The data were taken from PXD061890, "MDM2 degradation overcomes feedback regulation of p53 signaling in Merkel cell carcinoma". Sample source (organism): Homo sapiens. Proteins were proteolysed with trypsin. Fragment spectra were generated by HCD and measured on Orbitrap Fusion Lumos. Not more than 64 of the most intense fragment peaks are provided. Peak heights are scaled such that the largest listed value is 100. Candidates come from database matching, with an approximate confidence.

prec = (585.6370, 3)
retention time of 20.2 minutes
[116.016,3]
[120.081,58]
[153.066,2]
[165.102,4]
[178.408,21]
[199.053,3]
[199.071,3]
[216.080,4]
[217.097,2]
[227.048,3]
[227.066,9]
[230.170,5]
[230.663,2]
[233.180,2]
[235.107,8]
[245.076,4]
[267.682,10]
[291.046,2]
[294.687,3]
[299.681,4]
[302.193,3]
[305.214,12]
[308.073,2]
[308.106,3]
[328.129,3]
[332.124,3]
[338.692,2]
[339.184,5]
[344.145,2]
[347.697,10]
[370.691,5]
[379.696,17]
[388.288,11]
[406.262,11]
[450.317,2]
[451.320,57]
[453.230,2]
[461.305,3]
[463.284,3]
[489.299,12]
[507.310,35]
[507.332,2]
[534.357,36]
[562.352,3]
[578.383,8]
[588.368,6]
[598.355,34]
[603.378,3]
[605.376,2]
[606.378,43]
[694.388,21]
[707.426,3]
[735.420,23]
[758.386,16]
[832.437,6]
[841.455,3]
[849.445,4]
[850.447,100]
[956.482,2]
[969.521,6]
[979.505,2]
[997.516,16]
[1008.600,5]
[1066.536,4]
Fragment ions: 451.320 -> y(1); 598.355 -> y(2); 299.681 -> y(2)++; 758.386 -> y(3); 379.696 -> y(3)++; 453.230 -> y(4)++; 406.262 -> b(1); 507.310 -> b(2); 606.378 -> b(3); 735.420 -> b(4); 850.447 -> b(5); 997.516 -> b(6); 534.357 -> y(2)-CH4SO; 267.682 -> y(2)-CH4SO++; 694.388 -> y(3)-CH4SO; 347.697 -> y(3)-CH4SO++; 841.455 -> y(4)-CH4SO; 956.482 -> y(5)-CH4SO; 489.299 -> b(2)-H2O; 588.368 -> b(3)-H2O; 832.437 -> b(5)-H2O; 979.505 -> b(6)-H2O; 578.383 -> a(3); 707.426 -> a(4); 969.521 -> a(6); 227.066 -> ED-H2O internal; 245.076 -> ED internal; 308.073 -> C(+57.02)M(+15.99) internal; 308.106 -> FC(+57.02) internal; 344.145 -> VED internal; 120.081 -> Imm-F; 305.214 -> tag ion
Top hit: (+304.21)-TTVEDFC(+57.02)M(+15.99)K(+304.21)
Reliability: 0.99
Formula: C63[13C]14H125N13[15N]4O24S2; Theoretical neutral mass: 1753.8876 Da; Protein match: Developmentally-regulated GTP-binding protein 1 (DRG1, Q9Y295); Species: Homo sapiens; Order not fixed by the main ion series: none